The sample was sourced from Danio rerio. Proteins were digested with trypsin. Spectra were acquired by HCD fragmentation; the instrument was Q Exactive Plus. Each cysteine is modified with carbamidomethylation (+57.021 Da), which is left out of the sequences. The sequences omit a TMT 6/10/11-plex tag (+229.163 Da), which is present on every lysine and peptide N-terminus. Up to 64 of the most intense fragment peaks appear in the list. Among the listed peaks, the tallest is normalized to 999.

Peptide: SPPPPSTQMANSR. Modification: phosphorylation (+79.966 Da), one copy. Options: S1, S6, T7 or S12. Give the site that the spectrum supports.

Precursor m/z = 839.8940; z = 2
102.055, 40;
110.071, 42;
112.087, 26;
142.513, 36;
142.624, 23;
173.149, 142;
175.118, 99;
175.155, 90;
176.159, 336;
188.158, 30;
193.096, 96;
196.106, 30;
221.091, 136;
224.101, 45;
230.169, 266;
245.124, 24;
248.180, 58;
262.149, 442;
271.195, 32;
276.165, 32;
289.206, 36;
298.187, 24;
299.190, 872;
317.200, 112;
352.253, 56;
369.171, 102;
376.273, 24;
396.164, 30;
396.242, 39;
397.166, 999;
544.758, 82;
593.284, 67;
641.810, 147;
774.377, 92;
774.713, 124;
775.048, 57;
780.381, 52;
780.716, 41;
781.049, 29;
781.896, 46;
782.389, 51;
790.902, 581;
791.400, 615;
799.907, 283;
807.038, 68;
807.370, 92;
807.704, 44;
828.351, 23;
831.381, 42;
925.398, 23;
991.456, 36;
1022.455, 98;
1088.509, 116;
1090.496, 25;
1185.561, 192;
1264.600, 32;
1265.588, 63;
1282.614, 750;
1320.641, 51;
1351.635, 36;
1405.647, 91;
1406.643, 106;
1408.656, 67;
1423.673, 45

Site: S1. Peptide: S[Phospho]PPPPSTQMANSR. A modification at S1 accounts for b1 at 397.166, y11 at 1185.561 and y12 at 1282.614, whereas one at S6 does not. The assignment to S1 agrees with b1 at 397.166, y11 at 1185.561 and y12 at 1282.614, while the assignment to T7 does not. y2 at 262.149, b1 at 397.166 and y12 at 1282.614 can be explained by S1 but not by S12.

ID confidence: 99%
Peak annotations: 112.09 (Imm-R-17) | 175.12 (y1) | 230.17 (tag ion) | 245.12 (y2-17) | 262.15 (y2) | 369.17 (a1) | 396.24 (b2-98) | 397.17 (b1) | 544.76 (y10^2) | 593.28 (y11^2) | 641.81 (y12^2) | 790.90 (precursor-98^2) | 791.40 (precursor-98^2+i) | 807.37 (y7) | 831.38 (precursor-17^2) | 991.46 (y9) | 1088.51 (y10) | 1185.56 (y11) | 1264.60 (y12-18) | 1265.59 (y12-17) | 1282.61 (y12)